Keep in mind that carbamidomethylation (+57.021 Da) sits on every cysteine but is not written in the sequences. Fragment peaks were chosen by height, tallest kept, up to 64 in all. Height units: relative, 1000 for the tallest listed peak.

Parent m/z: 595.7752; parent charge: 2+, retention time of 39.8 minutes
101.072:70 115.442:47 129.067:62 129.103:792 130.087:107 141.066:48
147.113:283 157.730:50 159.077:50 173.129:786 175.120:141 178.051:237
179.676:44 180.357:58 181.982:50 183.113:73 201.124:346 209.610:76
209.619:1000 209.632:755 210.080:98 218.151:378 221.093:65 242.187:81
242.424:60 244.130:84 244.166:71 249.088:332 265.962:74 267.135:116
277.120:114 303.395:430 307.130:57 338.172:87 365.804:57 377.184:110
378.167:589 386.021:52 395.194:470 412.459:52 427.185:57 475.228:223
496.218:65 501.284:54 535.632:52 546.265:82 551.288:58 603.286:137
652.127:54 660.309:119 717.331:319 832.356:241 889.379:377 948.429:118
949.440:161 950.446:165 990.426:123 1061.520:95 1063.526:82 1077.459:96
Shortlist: {"ISTGN[Deamidated]GGGAGAGDR": 0.99}
Modified residues: deamidation on N5; Formula: C45H75N17O21; Calculated mass: 1189.5323 Da; Precursor error: +2.9 ppm; Intensity explained: 28%; Bonds covered: 10 of 13; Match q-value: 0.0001; Source protein: Farmer, isoform H (frm, B7Z0B9); Measured neutral mass: 1189.536 Da; Order taken from the database: G10-D13
Labelled peaks:
a2	173.129
y1	175.120
b2-H2O	183.113
b2	201.124
y5	475.228
y6	546.265
y7	603.286
y8	660.309
y9	717.331
y10	832.356
y11	889.379
y12	990.426
y13	1077.459

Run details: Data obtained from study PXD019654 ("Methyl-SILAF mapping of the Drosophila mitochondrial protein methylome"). Sample origin: Drosophila melanogaster. Enzyme used for proteolysis: trypsin. Ion dissociation was performed by HCD.